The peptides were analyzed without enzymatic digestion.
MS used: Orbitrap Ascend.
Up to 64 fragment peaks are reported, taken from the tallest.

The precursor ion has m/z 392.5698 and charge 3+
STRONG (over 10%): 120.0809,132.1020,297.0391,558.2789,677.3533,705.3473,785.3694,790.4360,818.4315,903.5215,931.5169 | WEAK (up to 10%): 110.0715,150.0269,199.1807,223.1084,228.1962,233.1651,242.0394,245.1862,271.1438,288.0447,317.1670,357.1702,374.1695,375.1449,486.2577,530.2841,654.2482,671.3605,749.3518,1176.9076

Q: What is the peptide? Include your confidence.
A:
- TRYHFLILL (almost certain, 99%)

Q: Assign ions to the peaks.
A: imm(H) 110.07 | imm(F) 120.08 | y1 132.10 | y2 245.19 | a4 530.28 | b4 558.28 | a5 677.35 | b5 705.35 | a6 790.44 | b6 818.43 | a7 903.52 | b7 931.52

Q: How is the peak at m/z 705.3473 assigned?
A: m/z 705.3473 is labelled b5, which refers to the first 5 residues (TRYHF), charge 1+.